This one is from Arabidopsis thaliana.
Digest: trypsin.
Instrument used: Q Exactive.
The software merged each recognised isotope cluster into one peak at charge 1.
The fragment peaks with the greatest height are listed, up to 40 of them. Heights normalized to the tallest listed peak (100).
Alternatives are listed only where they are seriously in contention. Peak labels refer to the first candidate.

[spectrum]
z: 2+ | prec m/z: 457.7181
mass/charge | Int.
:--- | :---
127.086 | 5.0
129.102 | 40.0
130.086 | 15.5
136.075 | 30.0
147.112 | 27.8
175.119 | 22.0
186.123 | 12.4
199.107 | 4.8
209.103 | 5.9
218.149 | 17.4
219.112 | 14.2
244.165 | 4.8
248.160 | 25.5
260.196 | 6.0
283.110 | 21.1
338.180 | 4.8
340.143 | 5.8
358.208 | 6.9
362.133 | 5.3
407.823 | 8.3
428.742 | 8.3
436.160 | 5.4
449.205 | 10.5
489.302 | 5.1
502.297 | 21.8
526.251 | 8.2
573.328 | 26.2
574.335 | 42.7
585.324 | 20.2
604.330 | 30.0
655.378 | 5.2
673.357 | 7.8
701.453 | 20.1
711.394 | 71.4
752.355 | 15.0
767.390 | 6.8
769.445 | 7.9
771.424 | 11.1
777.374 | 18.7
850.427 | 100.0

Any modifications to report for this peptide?
Yes, record oxidation on M1.

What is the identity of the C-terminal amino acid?
Lysine, K.

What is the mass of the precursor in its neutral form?
Neutral mass = 2 × (m/z − 1.00728) = 913.422 Da.

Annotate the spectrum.
147.112  y1
248.160  y2
489.302  y4
604.330  y5
767.390  y6
129.102  y1-H2O
130.086  y1-NH3
358.208  y3-H2O
362.133  b3-CH4SO
283.110  a2
449.205  precursor-NH3^2+
136.075  imm Y

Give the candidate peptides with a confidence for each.
1. M[Oxidation]YDIQTK | 99%

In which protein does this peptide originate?
Large ribosomal subunit protein uL23z (RPL23AA, Q8LD46), residues 114 to 120; it is shared, with other genes numbering 4.

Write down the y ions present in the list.
y1, y2, y4, y5 and y6.